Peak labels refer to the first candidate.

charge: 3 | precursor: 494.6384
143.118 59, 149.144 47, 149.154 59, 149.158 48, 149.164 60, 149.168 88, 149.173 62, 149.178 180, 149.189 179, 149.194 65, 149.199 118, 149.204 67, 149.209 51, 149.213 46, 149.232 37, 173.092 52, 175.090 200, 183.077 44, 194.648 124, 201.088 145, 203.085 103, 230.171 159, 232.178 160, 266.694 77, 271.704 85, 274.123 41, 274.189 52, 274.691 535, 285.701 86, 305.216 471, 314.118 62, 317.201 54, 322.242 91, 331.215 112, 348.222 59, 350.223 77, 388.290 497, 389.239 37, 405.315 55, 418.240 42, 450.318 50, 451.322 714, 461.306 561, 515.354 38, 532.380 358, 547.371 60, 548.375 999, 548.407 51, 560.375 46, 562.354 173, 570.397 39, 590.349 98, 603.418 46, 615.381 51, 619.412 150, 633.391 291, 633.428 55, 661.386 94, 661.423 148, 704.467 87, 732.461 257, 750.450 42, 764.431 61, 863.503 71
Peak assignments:
266.694: b2(2+)
274.123: internal AMA
274.691: y2(2+)
305.216: tag ion
331.215: b3(2+)
451.322: y1
515.354: b2-NH3
532.380: b2
548.375: y2
615.381: internal K(+304.21)EA-H2O
619.412: y3
633.391: internal K(+304.21)EA
633.428: a3
661.423: b3
704.467: a4
732.461: b4
750.450: y4
764.431: internal K(+304.21)EAM
863.503: b5
Candidate peptides: {"VK(+304.21)EAMAPK(+304.21)": "secure"}
Formula: C54[13C]14H118N12[15N]4O17S | Intensity explained: 50% | Bond coverage: 6 of 7 | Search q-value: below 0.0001 | From protein: Beta-casein (CSN2, P02666) | Residues: 113-120 | Measured neutral mass: 1480.893 Da

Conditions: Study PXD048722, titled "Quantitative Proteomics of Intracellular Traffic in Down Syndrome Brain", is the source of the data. Origin (species): Mus musculus. Sample details: strain: Ts65Dn x B6C3F1 offspring; material: cerebral cortex synaptic fraction; extract: Triton-insoluble synaptic fraction. Proteolysis was carried out with trypsin. MS/MS acquired on Orbitrap Fusion.